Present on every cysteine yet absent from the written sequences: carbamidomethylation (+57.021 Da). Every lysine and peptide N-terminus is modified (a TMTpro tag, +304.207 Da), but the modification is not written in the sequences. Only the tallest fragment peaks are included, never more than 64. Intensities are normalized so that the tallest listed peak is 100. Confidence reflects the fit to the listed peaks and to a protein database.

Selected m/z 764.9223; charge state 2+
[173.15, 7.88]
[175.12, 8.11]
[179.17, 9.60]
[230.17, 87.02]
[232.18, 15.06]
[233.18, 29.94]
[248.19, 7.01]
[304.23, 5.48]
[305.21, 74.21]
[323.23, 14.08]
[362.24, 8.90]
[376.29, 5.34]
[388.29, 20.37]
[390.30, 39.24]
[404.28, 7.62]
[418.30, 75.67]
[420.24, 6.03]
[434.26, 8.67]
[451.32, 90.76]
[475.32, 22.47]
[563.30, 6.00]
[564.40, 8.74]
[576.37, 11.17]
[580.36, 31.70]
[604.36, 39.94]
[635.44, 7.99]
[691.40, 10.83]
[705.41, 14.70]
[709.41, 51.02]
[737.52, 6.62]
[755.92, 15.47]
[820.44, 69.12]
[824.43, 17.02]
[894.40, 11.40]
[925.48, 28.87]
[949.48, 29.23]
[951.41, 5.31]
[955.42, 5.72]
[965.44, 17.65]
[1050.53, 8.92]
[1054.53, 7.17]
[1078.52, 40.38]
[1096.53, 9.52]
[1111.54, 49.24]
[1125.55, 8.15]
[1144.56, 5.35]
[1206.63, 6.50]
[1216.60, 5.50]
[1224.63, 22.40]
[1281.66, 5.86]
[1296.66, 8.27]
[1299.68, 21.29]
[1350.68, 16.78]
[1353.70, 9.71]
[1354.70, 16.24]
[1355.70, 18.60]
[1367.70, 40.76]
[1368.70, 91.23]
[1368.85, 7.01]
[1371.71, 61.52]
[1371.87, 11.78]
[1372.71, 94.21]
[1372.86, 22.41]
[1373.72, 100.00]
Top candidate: LGETDEEK, 99%
Modified residues: only the fixed ones
Chemical formula: C53[13C]14H111N11[15N]4O24
Mass error: +1.5 ppm
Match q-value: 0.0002
From protein: Small ribosomal subunit protein mS23 (MRPS23, Q9Y3D9)
Residues: 109-116
Precursor neutral mass: 1527.830 Da
Peak identities: 451.32 -> y1 +K | 580.36 -> y2 +E | 709.41 -> y3 +E | 824.43 -> y4 +D | 925.48 -> y5 +T | 1054.53 -> y6 +E | 1111.54 -> y7 +G | 418.30 -> b1 +L | 475.32 -> b2 +G | 604.36 -> b3 +E | 705.41 -> b4 +T | 820.44 -> b5 +D | 949.48 -> b6 +E | 1078.52 -> b7 +E | 691.40 -> y3-H2O | 390.30 -> a1 | 576.37 -> a3 | 1050.53 -> a7 | 755.92 -> p-H2O++ | 305.21 -> cleaved tag

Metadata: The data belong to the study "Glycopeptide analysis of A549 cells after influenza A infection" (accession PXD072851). Sample details: organism: Homo sapiens; influenza A virus; strain: A549; material: cells; fraction: F13. The proteins had been digested by trypsin. Fragmentation = HCD.